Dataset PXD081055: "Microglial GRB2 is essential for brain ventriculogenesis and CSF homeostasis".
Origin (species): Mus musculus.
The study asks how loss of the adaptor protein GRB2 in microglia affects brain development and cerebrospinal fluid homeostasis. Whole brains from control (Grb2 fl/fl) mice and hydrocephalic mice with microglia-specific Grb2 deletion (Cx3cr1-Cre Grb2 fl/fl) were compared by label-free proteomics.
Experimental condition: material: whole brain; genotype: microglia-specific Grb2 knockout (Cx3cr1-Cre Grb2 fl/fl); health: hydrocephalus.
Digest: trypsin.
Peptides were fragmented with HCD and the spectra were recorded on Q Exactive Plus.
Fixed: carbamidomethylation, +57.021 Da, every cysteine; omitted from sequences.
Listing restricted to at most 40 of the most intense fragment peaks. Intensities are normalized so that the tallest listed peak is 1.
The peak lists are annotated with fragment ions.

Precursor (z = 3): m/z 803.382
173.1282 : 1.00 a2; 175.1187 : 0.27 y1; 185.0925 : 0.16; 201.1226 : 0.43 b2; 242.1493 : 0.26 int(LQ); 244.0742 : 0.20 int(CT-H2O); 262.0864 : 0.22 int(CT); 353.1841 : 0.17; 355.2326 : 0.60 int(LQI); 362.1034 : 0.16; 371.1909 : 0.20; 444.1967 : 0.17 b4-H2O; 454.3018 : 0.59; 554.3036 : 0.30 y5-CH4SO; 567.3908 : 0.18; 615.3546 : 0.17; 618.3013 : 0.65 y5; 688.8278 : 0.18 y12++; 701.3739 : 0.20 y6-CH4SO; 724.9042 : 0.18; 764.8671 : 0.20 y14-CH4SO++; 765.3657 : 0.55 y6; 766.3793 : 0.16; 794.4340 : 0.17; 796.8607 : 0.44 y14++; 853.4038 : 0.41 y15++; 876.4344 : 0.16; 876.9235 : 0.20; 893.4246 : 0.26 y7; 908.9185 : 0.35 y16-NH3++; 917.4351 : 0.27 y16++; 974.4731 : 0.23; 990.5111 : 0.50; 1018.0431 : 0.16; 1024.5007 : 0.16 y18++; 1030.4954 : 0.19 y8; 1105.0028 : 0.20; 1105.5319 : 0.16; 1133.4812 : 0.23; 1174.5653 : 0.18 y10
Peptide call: SICTLQITDTTGSHQFPAM(+15.99)QR
Confidence in the match: 99%
Mods: oxidation on M19
Chemical formula: C100H162N30O35S2
Explained intensity: 65%
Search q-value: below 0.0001
Order not shown by the fragments: S1-I2, T4-L5, T8-D9, G12-S13, P17-Q20